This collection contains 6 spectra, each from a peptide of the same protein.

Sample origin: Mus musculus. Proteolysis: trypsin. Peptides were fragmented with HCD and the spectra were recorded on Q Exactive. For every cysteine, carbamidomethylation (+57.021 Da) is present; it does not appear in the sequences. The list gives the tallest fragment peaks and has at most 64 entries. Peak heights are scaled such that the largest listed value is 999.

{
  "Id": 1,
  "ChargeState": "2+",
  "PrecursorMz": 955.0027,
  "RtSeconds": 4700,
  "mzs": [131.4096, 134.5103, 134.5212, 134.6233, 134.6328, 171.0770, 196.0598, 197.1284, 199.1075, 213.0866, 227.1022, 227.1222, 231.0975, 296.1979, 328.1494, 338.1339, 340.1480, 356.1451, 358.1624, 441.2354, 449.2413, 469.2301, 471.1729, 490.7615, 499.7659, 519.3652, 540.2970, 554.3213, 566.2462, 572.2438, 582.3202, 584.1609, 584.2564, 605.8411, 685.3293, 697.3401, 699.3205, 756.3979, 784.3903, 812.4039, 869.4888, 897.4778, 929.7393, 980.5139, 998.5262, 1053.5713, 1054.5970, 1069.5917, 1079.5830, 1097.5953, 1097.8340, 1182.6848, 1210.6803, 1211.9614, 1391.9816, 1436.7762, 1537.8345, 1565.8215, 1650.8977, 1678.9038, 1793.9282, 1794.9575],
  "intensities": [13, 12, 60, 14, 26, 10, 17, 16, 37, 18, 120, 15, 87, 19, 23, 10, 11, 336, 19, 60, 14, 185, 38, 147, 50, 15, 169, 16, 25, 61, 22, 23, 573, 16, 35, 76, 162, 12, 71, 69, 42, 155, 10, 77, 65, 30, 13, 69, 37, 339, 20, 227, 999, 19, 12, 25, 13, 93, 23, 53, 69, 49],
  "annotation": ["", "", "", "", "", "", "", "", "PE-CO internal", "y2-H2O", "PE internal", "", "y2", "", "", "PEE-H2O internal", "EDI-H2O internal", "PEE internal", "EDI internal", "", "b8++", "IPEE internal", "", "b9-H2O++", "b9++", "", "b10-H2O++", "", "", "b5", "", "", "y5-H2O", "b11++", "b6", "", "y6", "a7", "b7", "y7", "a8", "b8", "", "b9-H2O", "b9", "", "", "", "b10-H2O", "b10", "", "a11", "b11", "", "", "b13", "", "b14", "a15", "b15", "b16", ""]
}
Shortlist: {"RGNEDIVITVIPEEIDP": 0.99}

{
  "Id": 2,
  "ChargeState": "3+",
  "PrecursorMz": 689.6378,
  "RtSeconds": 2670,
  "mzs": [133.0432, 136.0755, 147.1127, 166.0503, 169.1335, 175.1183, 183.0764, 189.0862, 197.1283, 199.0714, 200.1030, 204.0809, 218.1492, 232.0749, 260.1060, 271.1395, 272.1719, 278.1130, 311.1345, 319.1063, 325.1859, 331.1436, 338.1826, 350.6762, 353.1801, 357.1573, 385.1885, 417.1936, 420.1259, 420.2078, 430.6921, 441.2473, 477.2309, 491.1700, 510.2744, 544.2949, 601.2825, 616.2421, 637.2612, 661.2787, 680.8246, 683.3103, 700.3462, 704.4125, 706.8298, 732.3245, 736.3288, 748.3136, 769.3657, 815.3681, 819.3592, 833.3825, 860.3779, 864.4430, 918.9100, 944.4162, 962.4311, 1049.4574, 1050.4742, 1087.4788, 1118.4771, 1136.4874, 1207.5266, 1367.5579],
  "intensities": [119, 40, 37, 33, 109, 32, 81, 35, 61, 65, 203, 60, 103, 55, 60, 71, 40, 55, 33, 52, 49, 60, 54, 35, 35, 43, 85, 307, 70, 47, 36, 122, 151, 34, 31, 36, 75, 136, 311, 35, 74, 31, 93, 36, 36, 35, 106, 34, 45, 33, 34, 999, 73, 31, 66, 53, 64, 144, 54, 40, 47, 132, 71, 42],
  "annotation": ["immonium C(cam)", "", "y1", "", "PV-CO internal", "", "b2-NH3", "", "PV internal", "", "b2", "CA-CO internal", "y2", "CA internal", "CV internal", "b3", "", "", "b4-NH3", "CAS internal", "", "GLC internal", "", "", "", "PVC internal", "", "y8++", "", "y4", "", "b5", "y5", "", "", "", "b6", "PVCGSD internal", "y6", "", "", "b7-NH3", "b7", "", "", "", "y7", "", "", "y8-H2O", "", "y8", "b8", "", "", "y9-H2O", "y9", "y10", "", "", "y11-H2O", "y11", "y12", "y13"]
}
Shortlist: {"AQAGLCVCASSEPVCGSDAK": 0.99}

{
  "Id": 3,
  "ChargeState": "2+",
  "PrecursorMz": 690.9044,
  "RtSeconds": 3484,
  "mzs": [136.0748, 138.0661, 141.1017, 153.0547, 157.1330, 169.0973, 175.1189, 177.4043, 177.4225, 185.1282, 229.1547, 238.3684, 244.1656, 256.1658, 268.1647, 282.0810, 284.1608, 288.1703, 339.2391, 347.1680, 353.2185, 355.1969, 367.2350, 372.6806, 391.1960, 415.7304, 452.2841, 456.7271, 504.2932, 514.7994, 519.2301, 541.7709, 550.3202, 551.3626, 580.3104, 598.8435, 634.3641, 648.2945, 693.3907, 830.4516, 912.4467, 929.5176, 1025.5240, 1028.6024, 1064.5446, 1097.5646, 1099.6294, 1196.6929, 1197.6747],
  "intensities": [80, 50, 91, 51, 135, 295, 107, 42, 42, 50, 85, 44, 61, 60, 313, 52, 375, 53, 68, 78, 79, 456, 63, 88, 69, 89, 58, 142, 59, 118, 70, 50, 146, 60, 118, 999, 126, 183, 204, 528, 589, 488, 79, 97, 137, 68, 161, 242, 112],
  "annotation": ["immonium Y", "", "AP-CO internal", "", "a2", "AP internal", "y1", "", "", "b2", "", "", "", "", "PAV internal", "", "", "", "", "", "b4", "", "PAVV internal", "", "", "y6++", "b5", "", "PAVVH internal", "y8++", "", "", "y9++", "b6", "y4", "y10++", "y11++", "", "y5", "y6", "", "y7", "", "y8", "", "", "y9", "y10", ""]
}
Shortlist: {"IAPAVVHIELYR": 0.99}

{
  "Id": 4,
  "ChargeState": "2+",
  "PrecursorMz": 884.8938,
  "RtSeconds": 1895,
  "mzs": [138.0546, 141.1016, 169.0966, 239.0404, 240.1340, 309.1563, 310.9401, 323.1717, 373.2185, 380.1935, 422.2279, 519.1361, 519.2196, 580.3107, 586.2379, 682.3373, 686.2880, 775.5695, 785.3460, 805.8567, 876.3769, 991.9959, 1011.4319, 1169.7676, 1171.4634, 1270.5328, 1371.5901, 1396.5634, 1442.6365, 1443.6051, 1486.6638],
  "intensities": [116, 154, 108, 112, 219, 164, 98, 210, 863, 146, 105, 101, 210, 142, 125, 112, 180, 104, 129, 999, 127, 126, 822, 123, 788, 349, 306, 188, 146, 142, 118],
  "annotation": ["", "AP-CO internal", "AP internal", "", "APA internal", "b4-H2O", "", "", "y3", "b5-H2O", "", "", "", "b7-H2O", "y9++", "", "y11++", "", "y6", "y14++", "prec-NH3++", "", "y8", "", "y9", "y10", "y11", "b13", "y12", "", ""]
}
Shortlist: {"SAPAATVCPEHCDPTR": 0.99}

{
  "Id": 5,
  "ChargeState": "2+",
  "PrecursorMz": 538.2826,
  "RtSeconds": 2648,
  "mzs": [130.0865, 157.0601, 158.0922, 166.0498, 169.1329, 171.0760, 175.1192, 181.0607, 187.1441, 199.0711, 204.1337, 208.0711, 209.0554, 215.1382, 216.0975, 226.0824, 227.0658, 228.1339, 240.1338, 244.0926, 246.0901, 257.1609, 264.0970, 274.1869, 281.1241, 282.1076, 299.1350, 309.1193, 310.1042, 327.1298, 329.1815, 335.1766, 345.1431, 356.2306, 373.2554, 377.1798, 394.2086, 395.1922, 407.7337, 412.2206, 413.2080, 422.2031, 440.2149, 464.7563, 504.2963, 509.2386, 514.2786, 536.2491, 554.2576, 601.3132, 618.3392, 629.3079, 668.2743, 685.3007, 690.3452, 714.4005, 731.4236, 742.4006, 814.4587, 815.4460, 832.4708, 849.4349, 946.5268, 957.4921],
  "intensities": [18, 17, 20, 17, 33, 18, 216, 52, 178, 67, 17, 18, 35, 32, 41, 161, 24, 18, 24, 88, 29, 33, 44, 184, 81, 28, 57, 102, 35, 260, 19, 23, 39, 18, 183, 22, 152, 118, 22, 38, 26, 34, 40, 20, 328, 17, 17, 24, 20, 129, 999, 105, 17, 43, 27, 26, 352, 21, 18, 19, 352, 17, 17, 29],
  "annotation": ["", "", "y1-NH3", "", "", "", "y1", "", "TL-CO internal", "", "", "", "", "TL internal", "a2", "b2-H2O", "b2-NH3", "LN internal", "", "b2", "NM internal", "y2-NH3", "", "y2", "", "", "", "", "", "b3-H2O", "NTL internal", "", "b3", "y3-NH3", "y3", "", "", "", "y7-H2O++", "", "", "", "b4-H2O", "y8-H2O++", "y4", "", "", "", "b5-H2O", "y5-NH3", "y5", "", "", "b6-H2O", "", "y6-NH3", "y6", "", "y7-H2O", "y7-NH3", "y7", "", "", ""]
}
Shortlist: {"ENTLNMVVR": 0.99}

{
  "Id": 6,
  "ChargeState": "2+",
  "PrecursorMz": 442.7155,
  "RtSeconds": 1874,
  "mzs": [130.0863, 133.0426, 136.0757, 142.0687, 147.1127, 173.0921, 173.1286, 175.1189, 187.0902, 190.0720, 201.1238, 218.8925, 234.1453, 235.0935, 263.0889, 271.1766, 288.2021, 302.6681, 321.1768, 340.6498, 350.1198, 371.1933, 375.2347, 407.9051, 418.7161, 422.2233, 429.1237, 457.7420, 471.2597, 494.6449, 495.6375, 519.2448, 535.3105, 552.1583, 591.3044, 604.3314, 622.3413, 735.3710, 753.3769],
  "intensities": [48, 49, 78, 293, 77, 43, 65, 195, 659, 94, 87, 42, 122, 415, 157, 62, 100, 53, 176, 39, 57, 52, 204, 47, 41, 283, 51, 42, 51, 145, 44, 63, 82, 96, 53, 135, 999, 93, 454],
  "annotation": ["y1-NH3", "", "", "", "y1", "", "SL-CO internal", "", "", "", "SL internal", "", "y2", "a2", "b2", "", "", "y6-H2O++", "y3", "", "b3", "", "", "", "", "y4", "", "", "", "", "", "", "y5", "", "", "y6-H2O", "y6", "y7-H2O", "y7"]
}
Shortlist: {"MMSLTSSK": 0.99}

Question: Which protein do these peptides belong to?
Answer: Serine protease HTRA1 (Htra1, Q9R118).

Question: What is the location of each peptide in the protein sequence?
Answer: SAPAATVCPEHCDPTR (30-45), AQAGLCVCASSEPVCGSDAK (105-124), IAPAVVHIELYR (179-190), MMSLTSSK (387-394), ENTLNMVVR (455-463), RGNEDIVITVIPEEIDP (464-480).

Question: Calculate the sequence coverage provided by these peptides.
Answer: They cover 82 of 480 residues (17%).